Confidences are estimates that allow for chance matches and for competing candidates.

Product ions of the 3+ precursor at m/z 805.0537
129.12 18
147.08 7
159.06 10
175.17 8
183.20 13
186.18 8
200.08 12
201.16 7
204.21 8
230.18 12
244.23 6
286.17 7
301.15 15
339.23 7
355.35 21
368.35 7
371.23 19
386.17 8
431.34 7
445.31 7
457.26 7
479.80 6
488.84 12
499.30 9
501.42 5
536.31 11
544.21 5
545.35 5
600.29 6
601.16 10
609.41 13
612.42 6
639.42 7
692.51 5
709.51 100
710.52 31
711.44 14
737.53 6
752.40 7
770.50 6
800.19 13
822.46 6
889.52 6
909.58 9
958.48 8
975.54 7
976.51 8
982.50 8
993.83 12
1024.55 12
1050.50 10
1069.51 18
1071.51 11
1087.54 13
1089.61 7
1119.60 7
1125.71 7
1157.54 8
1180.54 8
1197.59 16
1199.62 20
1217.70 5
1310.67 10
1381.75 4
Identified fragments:
m/z 175.17: y1
m/z 371.23: y3
m/z 499.30: y4
m/z 612.42: y5
m/z 709.51: y6
m/z 355.35: y6^2
m/z 822.46: y7
m/z 909.58: y8
m/z 1024.55: y9
m/z 1125.71: y10
m/z 1050.50: y23^2
m/z 386.17: b5
m/z 457.26: b6
m/z 601.16: b8
m/z 301.15: b8^2
m/z 1157.54: b16
m/z 692.51: y6-17
m/z 186.18: b3 or y3^2
m/z 710.52: y6 13C
Peptide: GGAEAAGSAGGAAGGDMTDSIPLQPVR
Confidence: 0.99
Alternatives: none close
Modified residues: none
Chemical formula: C98H161N31O38S
Theoretical neutral mass: 2412.1340 Da
Precursor mass error: +2.2 ppm
Intensity explained: 42%
Bond coverage: 14 of 26
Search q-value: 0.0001
Neutral mass: 2412.139 Da
Residues the ladder does not order: G1-E4, G7-S8, A9-D16, P25-V26

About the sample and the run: The sample material stems from Mus musculus. Experimental condition: strain: Swiss; material: brain synaptic membrane fraction; time: postnatal day 15; extract: immunoprecipitation, on-bead tryptic digest. Proteolysis was carried out with trypsin. Acquisition details: instrument Orbitrap Fusion Lumos, fragmentation HCD. The fragment scans are low resolution (about ±0.5 m/z).